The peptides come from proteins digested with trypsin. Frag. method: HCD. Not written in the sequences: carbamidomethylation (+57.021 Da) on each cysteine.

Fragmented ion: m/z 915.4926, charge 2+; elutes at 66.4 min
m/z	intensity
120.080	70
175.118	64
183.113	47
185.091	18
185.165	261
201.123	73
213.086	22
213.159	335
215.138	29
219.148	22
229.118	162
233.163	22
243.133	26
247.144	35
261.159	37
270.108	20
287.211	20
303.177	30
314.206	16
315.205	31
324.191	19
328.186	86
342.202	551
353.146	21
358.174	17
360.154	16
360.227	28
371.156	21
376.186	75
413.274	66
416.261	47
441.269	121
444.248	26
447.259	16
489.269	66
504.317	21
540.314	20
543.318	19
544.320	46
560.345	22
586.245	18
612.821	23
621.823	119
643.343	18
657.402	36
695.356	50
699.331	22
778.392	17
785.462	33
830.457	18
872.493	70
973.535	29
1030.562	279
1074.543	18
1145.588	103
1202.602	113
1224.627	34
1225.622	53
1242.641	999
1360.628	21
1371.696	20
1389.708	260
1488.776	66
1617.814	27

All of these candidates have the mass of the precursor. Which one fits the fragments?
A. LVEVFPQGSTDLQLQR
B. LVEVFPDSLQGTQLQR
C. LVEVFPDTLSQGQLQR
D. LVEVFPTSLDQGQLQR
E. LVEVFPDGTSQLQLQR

E

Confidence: near certain, 99%
Annotation: 120.080: imm. F; 175.118: y1; 185.091: int(PD-CO); 185.165: a2; 201.123: int(VE-CO); 213.086: int(PD); 213.159: b2; 219.148: int(VF-CO); 229.118: int(VE); 247.144: int(VF); 270.108: int(PDG); 303.177: y2; 314.206: a3; 324.191: b3-H2O; 328.186: int(VEV); 342.202: b3; 358.174: int(EVF-H2O); 360.154: int(FPD); 371.156: int(PDGT); 376.186: int(EVF); 413.274: a4; 416.261: y3; 441.269: b4; 544.320: y4; 586.245: int(PDGTSQ); 612.821: y11-H2O²⁺; 621.823: y11²⁺; 657.402: y5; 695.356: y12²⁺; 785.462: y6; 872.493: y7; 973.535: y8; 1030.562: y9; 1145.588: y10; 1224.627: y11-H2O; 1225.622: y11-NH3; 1242.641: y11; 1371.696: y12-H2O; 1389.708: y12; 1488.776: y13; 1617.814: y14